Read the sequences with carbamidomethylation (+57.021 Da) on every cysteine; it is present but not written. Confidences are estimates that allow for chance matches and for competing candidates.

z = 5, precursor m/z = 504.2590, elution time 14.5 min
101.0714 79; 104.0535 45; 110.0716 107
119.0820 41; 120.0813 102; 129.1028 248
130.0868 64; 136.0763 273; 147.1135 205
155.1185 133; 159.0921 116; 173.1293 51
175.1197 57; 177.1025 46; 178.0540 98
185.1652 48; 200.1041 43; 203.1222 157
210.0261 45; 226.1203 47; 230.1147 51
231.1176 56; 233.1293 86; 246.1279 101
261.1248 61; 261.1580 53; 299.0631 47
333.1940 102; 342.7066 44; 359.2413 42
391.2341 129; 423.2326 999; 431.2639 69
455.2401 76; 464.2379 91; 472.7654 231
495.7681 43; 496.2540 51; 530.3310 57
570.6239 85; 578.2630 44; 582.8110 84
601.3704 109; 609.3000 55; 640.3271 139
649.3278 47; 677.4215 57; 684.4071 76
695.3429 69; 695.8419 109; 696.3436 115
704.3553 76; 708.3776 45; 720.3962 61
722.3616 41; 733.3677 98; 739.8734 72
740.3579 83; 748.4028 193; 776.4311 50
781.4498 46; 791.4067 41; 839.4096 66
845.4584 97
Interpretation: VMVTHGVDVTAQDSSGHSALHVAAK
Probability: 90%
Modifications: none
Theoretical neutral mass: 2516.2442 Da
Mass error: +5.7 ppm
Cleavages seen: 8 of 24
Protein match: Ankycorbin (Rai14, Q9EP71)
Protein positions: 71-95
Species: Mus musculus
Precursor neutral mass: 2516.259 Da
Explained peaks:
y1 +K	147.1135
y12^2+	582.8110
y13^2+ +D	640.3271
y14^2+ +Q	704.3553
y15^2+ +A	739.8734
y21^3+	696.3436
b2 +VM	231.1176
b8	839.4096
y1-18	129.1028
y1-17	130.0868
y14-18^2+	695.3429
y14-17^2+	695.8419
a2	203.1222
immonium Q	101.0714
immonium M	104.0535
immonium H	110.0716

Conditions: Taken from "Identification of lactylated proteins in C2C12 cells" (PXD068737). The sample derives from Mus musculus. Sample details: strain: C2C12; material: cells; treatment: lactate; dose: 50 mM; extract: anti-lactyl-lysine immunoprecipitation. Protein digestion was performed with trypsin. The spectra come from Orbitrap Exploris 480, and fragmentation was by HCD.